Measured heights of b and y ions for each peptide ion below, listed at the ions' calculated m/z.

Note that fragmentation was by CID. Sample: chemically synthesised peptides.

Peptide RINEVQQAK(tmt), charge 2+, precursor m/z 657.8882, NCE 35
270.192 | 5 [b_2];
376.276 | 100 [y_1];
384.235 | 7 [b_3];
401.753 | 5 [y_5++];
447.313 | 29 [y_2];
466.274 | 5 [y_6++];
470.254 | 5 [b_8++];
513.278 | 85 [b_4];
575.371 | 41 [y_3];
579.838 | 71 [y_8++];
612.346 | 51 [b_5];
703.430 | 29 [y_4];
740.405 | 24 [b_6];
802.498 | 95 [y_5];
868.464 | 27 [b_7];
931.541 | 15 [y_6];
939.501 | 32 [b_8];
1045.584 | 10 [y_7];
1158.668 | 100 [y_8]

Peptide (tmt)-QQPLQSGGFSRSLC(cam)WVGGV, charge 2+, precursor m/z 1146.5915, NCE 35
358.229 | 18 [b_1];
486.287 | 37 [b_2];
560.782 | 2 [y_10++];
583.340 | 1 [b_3];
634.316 | 3 [y_11++];
691.338 | 2 [y_13++];
696.424 | 15 [b_4];
708.383 | 9 [b_11++];
734.854 | 3 [y_14++];
751.899 | 6 [b_12++];
790.392 | 2 [y_7];
798.883 | 2 [y_15++];
808.441 | 9 [b_13++];
824.483 | 27 [b_5];
855.425 | 6 [y_16++];
877.424 | 5 [y_8];
888.457 | 55 [b_14++];
903.951 | 3 [y_17++];
911.515 | 17 [b_6];
967.981 | 39 [y_18++];
968.536 | 19 [b_7];
981.496 | 92 [b_15++];
1025.558 | 15 [b_8];
1031.031 | 97 [b_16++];
1033.525 | 29 [y_9];
1059.541 | 100 [b_17++];
1088.052 | 34 [b_18++];
1120.557 | 17 [y_10];
1172.626 | 8 [b_9];
1259.658 | 10 [b_10];
1267.625 | 10 [y_11];
1324.647 | 11 [y_12];
1381.668 | 19 [y_13];
1415.759 | 6 [b_11];
1468.700 | 25 [y_14];
1502.791 | 3 [b_12];
1596.759 | 8 [y_15];
1615.875 | 5 [b_13];
1709.843 | 3 [y_16];
1775.906 | 2 [b_14];
1806.896 | 52 [y_17];
1934.954 | 15 [y_18]

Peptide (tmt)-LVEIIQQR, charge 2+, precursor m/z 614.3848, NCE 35
329.206 | 10 [y_5++];
343.254 | 60 [b_1];
442.323 | 60 [b_2];
443.261 | 20 [y_7++];
544.320 | 20 [y_4];
571.365 | 100 [b_3];
657.404 | 70 [y_5];
684.449 | 80 [b_4];
786.447 | 70 [y_6];
797.533 | 70 [b_5];
885.515 | 100 [y_7];
925.592 | 40 [b_6];
1053.651 | 30 [b_7]

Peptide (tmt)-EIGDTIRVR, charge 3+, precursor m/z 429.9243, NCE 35
175.119 | 22 [y_1];
215.648 | 2 [y_3++];
272.190 | 4 [y_4++];
274.187 | 10 [y_2];
359.213 | 32 [b_1];
380.227 | 4 [y_6++];
408.738 | 32 [y_7++];
465.280 | 18 [y_8++];
472.297 | 10 [b_2];
507.793 | 28 [b_7++];
529.318 | 16 [b_3];
543.373 | 16 [y_4];
557.327 | 34 [b_8++];
644.420 | 100 [y_5];
745.393 | 8 [b_5]